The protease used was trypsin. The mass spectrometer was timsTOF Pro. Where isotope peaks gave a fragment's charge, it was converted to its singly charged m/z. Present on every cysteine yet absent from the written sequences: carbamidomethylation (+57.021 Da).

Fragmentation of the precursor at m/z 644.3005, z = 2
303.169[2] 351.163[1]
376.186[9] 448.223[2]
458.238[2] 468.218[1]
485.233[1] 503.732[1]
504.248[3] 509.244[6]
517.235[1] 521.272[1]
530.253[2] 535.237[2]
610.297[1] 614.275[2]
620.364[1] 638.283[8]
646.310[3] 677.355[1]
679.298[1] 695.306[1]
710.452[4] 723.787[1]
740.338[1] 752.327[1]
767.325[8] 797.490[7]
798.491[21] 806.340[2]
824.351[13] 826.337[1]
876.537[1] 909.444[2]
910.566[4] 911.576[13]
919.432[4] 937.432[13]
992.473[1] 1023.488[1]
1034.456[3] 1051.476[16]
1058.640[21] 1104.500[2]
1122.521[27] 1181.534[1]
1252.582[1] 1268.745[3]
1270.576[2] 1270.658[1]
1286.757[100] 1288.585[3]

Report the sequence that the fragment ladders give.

The precursor is at m/z 644.3005, its charge is 2+, and its neutral mass is 1286.586 Da.

b ions: N-terminus first, starting mass one proton (1.007):
b(n) 509.244: +508.237 = a stretch that the mass alone does not identify
b(n) 638.283: +129.039 = E
b(n) 767.325: +129.042 = E
b(n) 824.351: +57.026 = G
b(n) 937.432: +113.081 = L/I
b(n) 1051.476: +114.044 = N
b(n) 1122.521: +71.045 = A
From the last b ion to the whole peptide (MH+, less water): 147.06 = F

Reading, N- to C-terminus: <gap 508.237>EEGLNAF (unresolved stretches are given as masses). Any L could be I.

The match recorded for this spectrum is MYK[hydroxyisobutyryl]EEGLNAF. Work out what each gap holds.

508.237 = MYK[hydroxyisobutyryl] (calculated 508.236)
Peptide mass: 1286.585 Da (calculated).

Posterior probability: 0.90
Interpreted peaks: 351.16 y3 +NAF, 521.27 y5 +GL, 509.24 b3 +MYK[hydroxyisobutyryl], 638.28 b4 +E, 767.33 b5 +E, 824.35 b6 +G, 937.43 b7 +L, 1051.48 b8 +N, 1122.52 b9 +A, 504.25 y5-17, 806.34 b6-18, 919.43 b7-18, 1034.46 b8-17, 517.24 b8-18(2+), 1104.50 b9-18, 909.44 a7